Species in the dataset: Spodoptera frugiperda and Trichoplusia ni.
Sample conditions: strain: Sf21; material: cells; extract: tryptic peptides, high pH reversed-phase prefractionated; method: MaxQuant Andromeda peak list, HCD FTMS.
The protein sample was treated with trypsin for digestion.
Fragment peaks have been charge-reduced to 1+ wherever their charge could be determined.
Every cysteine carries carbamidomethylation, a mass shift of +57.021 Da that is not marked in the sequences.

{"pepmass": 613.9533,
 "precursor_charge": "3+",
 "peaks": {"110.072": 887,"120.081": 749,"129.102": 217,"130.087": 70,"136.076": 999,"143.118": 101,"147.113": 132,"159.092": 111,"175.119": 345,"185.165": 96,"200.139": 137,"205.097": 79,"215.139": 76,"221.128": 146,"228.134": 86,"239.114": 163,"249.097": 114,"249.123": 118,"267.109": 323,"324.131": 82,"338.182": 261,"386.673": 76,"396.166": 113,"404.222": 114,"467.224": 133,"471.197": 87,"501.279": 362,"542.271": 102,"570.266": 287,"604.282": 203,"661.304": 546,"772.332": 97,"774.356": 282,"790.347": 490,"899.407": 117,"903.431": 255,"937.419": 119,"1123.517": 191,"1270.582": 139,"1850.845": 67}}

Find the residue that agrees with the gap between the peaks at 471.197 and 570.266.
Between the peaks lies a gap of 99.069, matching valine (V), for which the residue mass is 99.068.

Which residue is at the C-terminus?
Arginine, R.

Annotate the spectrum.
110.072 [immonium H], 120.081 [immonium F], 136.076 [immonium Y], 175.119 [y1], 205.097 [int(FG)], 239.114 [a2], 249.097 [b2-H2O], 267.109 [b2], 324.131 [int(EGH)], 338.182 [y2], 386.673 [y6-H2O++], 396.166 [b3-H2O], 467.224 [y3], 471.197 [b4], 542.271 [a5], 570.266 [b5], 604.282 [y4], 661.304 [y5], 772.332 [y6-H2O], 774.356 [b7], 790.347 [y6], 903.431 [y7], 937.419 [b8], 1123.517 [y9], 1270.582 [y10]

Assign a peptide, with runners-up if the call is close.
HEFGVFGYLEGHEYR (0.99)